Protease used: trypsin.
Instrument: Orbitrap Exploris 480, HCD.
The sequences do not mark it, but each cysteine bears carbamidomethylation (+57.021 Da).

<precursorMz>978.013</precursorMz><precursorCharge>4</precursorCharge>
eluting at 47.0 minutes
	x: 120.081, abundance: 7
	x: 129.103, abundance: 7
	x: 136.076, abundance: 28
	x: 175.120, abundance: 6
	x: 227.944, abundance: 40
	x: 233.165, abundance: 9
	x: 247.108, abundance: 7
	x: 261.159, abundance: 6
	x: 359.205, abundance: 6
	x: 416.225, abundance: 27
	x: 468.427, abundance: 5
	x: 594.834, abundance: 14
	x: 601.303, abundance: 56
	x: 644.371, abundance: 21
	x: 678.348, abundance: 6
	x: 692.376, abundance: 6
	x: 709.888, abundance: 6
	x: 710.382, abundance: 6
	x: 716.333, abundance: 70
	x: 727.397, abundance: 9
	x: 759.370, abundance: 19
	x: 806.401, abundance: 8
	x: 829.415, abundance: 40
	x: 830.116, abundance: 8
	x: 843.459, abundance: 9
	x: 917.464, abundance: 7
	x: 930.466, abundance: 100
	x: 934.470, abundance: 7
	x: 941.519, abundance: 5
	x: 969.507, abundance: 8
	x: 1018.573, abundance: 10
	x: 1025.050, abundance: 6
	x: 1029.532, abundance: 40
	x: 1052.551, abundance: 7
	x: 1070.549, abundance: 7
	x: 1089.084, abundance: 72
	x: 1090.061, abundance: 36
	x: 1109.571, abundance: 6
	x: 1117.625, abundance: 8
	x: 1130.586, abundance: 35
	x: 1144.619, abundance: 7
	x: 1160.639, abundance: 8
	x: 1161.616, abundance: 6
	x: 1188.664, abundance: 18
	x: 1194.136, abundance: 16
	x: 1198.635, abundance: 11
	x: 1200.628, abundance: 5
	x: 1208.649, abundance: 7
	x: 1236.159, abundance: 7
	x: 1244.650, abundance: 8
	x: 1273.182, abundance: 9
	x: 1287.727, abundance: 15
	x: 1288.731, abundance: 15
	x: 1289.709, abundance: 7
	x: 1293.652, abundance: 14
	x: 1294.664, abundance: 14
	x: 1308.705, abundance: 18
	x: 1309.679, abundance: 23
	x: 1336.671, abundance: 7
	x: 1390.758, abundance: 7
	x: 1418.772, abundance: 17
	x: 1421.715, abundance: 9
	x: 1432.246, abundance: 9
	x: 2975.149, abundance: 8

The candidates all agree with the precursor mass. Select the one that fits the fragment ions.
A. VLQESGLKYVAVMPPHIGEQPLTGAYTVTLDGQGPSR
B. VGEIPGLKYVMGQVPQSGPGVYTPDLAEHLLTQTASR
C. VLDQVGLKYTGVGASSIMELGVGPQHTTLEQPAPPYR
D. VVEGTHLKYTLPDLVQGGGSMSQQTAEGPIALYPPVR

A (VLQESGLKYVAVMPPHIGEQPLTGAYTVTLDGQGPSR). Matched fragment ions of the b and y series: 27 for A, 4 for B, 4 for C and 3 for D.

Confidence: 0.99
Identified fragments: 136.076 -> Y immonium; 175.120 -> y1; 359.205 -> y3; 416.225 -> y4; 594.834 -> b11^2; 601.303 -> y6; 644.371 -> b12^2; 709.888 -> b13^2; 710.382 -> b7-NH3; 716.333 -> y7; 727.397 -> b7; 829.415 -> y8; 830.116 -> b23^3; 930.466 -> y9; 1018.573 -> b9; 1025.050 -> b19^2; 1029.532 -> y10; 1089.084 -> b20^2; 1117.625 -> b10; 1130.586 -> y11; 1188.664 -> b11; 1194.136 -> b22^2; 1236.159 -> b23-NH3^2; 1244.650 -> b23^2; 1273.182 -> b24^2; 1287.727 -> b12; 1288.731 -> b12 isotope; 1293.652 -> y12; 1294.664 -> y12 isotope; 1308.705 -> b25^2; 1418.772 -> b13; 1421.715 -> y14; 1432.246 -> b27-NH3^2